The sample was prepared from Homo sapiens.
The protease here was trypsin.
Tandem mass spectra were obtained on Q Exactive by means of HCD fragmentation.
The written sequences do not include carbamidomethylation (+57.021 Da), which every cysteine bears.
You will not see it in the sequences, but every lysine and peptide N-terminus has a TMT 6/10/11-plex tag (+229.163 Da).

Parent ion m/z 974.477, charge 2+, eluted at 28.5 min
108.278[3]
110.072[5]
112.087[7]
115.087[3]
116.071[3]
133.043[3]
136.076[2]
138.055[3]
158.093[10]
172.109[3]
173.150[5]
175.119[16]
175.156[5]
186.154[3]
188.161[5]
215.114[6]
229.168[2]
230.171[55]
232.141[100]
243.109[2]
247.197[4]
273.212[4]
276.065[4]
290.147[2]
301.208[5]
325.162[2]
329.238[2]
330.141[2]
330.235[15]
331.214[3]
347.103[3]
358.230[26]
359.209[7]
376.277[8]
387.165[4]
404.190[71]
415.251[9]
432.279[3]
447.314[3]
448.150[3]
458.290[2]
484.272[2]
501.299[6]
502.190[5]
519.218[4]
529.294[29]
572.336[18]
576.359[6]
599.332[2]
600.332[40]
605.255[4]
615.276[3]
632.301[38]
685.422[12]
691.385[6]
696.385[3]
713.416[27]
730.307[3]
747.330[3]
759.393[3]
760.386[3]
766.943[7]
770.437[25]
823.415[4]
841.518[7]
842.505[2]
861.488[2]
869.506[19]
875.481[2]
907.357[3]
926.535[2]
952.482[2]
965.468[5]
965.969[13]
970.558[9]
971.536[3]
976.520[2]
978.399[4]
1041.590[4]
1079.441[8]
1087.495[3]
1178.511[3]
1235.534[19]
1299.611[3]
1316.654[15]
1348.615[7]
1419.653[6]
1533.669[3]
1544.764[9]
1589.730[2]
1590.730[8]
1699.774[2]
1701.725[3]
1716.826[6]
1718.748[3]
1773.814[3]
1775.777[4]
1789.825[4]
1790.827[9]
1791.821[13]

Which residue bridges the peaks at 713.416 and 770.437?
Gap: 57.021 | Match: glycine (G) | Residue mass: 57.021

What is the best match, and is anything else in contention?
QGNAIGVTACDIDGDGR
Confidence: very high, 99%
Runners-up: none

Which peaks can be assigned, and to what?
112.09	immonium R-NH3
133.04	immonium C(cam)
158.09	y1-NH3
175.12	y1
215.11	y2-NH3
230.17	intact tag
232.14	y2
243.11	internal-GNA
276.07	internal-CD
330.14	y3-NH3
330.24	a1
347.10	internal-ACD
358.23	b1
387.17	y4-NH3
404.19	y4
415.25	b2
448.15	internal-TACD
501.30	a3
502.19	y5-NH3
519.22	y5
529.29	b3
572.34	a4
600.33	b4
615.28	y6-NH3
632.30	y6
685.42	a5
696.39	b5-NH3
713.42	b5
730.31	y7-NH3
747.33	y7
770.44	b6
869.51	b7
907.36	y8
965.47	prec-H2O++
965.97	prec-NH3++
970.56	b8
978.40	y9
1041.59	b9
1079.44	y10
1178.51	y11
1235.53	y12
1299.61	b11-NH3
1316.65	b11
1348.62	y13
1419.65	y14
1544.76	b13
1590.73	y16
1699.77	b15-NH3
1716.83	b15
1773.81	b16

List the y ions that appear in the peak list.
y1, y2, y4, y5, y6, y7, y8, y9, y10, y11, y12, y13, y14 and y16.

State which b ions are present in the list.
b1, b2, b3, b4, b5, b6, b7, b8, b9, b11, b13, b15 and b16.